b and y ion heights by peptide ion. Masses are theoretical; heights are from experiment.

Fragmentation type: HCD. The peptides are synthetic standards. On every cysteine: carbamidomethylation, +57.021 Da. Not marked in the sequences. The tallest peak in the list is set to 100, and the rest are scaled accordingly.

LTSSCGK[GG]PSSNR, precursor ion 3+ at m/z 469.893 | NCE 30
[
175.119,2% (y1)
215.139,10% (b2)
280.643,13% (y5 2+)
289.162,1% (y2)
376.194,4% (y3)
401.712,2% (y6 2+)
463.226,8% (y4)
510.238,8% (y8 2+)
549.234,1% (b5)
553.754,7% (y9 2+)
560.279,100% (y5)
597.270,11% (y10 2+)
606.255,1% (b6)
647.794,11% (y11 2+)
802.417,3% (y6)
848.393,1% (b7)
859.438,12% (y7)
1019.469,3% (y8)
1106.501,2% (y9)
]

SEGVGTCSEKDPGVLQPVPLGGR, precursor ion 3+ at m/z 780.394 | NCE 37
[
175.119,4% (y1)
217.082,16% (b2)
232.140,1% (y2)
250.153,8% (y5 2+)
274.103,24% (b3)
289.162,5% (y3)
373.172,3% (b4)
402.246,3% (y4)
499.299,43% (y5)
598.367,5% (y6)
652.775,1% (b13 2+)
695.420,100% (y7)
702.309,1% (b14 2+)
778.304,8% (b8)
823.478,11% (y8)
936.562,11% (y9)
1092.652,1% (y11)
1150.468,5% (b11)
1189.705,9% (y12)
1304.542,2% (b13)
1403.611,2% (b14)
]

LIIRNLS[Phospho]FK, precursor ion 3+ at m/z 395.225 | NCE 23
[
147.113,10% (y1)
227.175,28% (b2)
294.181,9% (y2)
422.707,6% (y6 2+)
461.180,3% (y3)
479.250,100% (y7 2+)
535.792,43% (y8 2+)
610.404,2% (b5)
688.307,1% (y5)
]

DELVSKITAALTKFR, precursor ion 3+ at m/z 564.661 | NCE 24
[
175.119,3% (y1)
225.645,1% (y3 2+)
245.077,88% (b2)
276.169,9% (y4 2+)
322.187,9% (y2)
332.711,14% (y5 2+)
358.161,58% (b3)
368.229,15% (y6 2+)
403.748,4% (y7 2+)
443.748,3% (b8 2+)
450.282,13% (y3)
454.272,9% (y8 2+)
457.229,18% (b4)
479.266,5% (b9 2+)
510.814,13% (y9 2+)
514.785,11% (b10 2+)
551.330,37% (y4)
571.327,5% (b11 2+)
574.861,14% (y10 2+)
618.377,100% (y11 2+)
621.851,3% (b12 2+)
664.414,14% (y5)
667.911,81% (y12 2+)
672.356,1% (b6)
724.453,58% (y13 2+)
735.451,6% (y6)
785.440,2% (b7)
886.488,2% (b8)
907.536,3% (y8)
957.525,3% (b9)
1020.620,2% (y9)
1028.562,8% (b10)
1141.646,2% (b11)
]

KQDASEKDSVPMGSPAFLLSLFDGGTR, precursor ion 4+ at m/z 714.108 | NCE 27
[
175.119,1% (y1)
326.656,1% (y6 2+)
333.188,3% (y3)
372.188,1% (b3)
383.198,2% (y7 2+)
390.210,22% (y4)
426.714,2% (y8 2+)
451.714,2% (b8 2+)
483.256,5% (y9 2+)
505.237,28% (y5)
519.912,1% (b15 3+)
543.591,6% (b16 3+)
544.765,16% (b10 2+)
592.614,6% (b17 3+)
593.291,4% (b11 2+)
630.308,7% (b18 3+)
652.305,90% (y6)
658.811,2% (b12 2+)
659.299,5% (b6)
668.003,2% (b19 3+)
687.322,2% (b13 2+)
697.014,7% (b20 3+)
730.838,10% (b14 2+)
765.389,29% (y7)
787.394,2% (b7)
814.883,56% (b16 2+)
852.421,69% (y8)
866.423,1% (y25 3+)
883.451,3% (y17 2+)
888.417,100% (b17 2+)
944.959,62% (b18 2+)
965.505,24% (y9)
1001.501,8% (b19 2+)
1045.017,6% (b20 2+)
1078.589,3% (y10)
1088.522,9% (b10)
1225.658,1% (y11)
1460.669,1% (b14)
]

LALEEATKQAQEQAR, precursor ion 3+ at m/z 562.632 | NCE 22
[
185.128,32% (b2)
298.213,9% (b3)
316.162,1% (y5 2+)
351.680,1% (y6 2+)
374.215,2% (y3)
415.709,2% (y7 2+)
427.255,5% (b4)
479.757,4% (y8 2+)
492.772,4% (b9 2+)
503.257,8% (y4)
528.290,4% (b10 2+)
530.281,11% (y9 2+)
556.298,3% (b5)
565.799,24% (y10 2+)
592.320,3% (b11 2+)
627.335,2% (b6)
630.321,51% (y11 2+)
631.316,11% (y5)
656.841,1% (b12 2+)
694.842,63% (y12 2+)
702.353,5% (y6)
728.383,1% (b7)
751.384,100% (y13 2+)
786.902,33% (y14 2+)
830.411,3% (y7)
856.477,2% (b8)
]

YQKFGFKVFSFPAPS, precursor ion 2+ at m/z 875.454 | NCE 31
[
203.103,100% (y2)
274.140,5% (y3)
292.129,15% (b2)
371.193,15% (y4)
518.261,3% (y5)
567.293,5% (b4)
729.893,3% (y13 2+)
738.887,3% (b12 2+)
998.546,3% (b8)
1145.614,5% (b9)
1379.715,8% (b11)
1547.805,4% (b13)
]

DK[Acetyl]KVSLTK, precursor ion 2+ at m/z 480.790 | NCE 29
[
147.113,34% (y1)
248.160,22% (y2)
286.140,36% (b2)
338.224,1% (y6 2+)
361.245,7% (y3)
407.737,1% (b7 2+)
423.276,100% (y7 2+)
448.277,24% (y4)
513.303,13% (b4)
547.345,33% (y5)
600.335,5% (b5)
675.440,63% (y6)
713.419,8% (b6)
814.467,7% (b7)
]

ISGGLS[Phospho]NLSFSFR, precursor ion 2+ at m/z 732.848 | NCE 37
[
175.119,22% (y1)
201.123,12% (b2)
315.166,7% (b4)
322.187,7% (y2)
409.219,22% (y3)
556.288,28% (y4)
643.320,100% (y5)
756.404,35% (y6)
870.447,20% (y7)
1037.445,6% (y8)
1264.572,2% (y11)
]

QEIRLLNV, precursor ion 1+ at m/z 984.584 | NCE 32
[
232.129,3% (y2)
258.108,11% (b2)
371.193,4% (b3)
527.294,19% (b4)
727.482,100% (y6)
753.462,6% (b6)
867.505,22% (b7)
]

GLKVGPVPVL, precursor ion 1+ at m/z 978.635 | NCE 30
[
231.170,2% (y2)
299.208,8% (b3)
328.223,100% (y3)
398.276,30% (b4)
427.292,3% (y4)
455.298,14% (b5)
524.344,9% (y5)
552.350,9% (b6)
581.366,13% (y6)
651.419,58% (b7)
680.434,9% (y7)
748.472,3% (b8)
808.529,11% (y8)
847.540,17% (b9)
]